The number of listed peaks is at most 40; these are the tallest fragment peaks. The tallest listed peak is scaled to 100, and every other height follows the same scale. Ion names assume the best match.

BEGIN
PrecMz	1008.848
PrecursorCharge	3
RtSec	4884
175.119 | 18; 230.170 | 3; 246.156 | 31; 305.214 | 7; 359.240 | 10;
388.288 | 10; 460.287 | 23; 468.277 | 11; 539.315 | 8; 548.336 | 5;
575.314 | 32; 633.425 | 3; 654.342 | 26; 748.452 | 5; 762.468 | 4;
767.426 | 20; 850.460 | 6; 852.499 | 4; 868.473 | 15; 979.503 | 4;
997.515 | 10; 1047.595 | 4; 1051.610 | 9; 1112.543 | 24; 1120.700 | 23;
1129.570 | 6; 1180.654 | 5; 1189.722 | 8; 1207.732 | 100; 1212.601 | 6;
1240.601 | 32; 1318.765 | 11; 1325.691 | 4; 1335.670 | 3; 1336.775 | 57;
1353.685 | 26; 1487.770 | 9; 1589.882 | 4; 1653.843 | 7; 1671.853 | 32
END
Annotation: 175.12: y1; 246.16: y2; 359.24: y3; 460.29: y4; 575.31: y5; 1120.70: y7; 1207.73: y8; 1336.78: y9; 1487.77: y10; 1671.85: y12; 1129.57: y17^2+; 468.28: b1; 539.32: b2; 654.34: b3; 767.43: b4; 868.47: b5; 997.52: b6; 1112.54: b7; 1240.60: b8; 1353.69: b9; 1189.72: y8-H2O; 1318.77: y9-H2O; 1653.84: y12-H2O; 850.46: b5-H2O; 979.50: b6-H2O; 1335.67: b9-H2O; 1212.60: a8; 1325.69: a9; 548.34: internal K(+304.21)D; 633.43: internal SLK(+304.21); 748.45: internal SLK(+304.21)D; 762.47: internal ESLK(+304.21); 305.21: cleaved tag
Proposed sequence: (+304.21)-YADLTEDQLPSC(+47.98)ESLK(+304.21)DTIAR
Reliability: 90%
Alternative assignments: none in contention
PTMs: a TMTpro tag on the N-terminus, trioxidation on C12 and a TMTpro tag on K16 | Formula: C116[13C]14H212N28[15N]4O47S | Intensity explained: 94% | Cleavages seen: 18 of 20 | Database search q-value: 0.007 | Taxon: Rattus norvegicus

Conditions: The material is from Rattus norvegicus. Digestion protease: trypsin. Instrument | Q Exactive HF.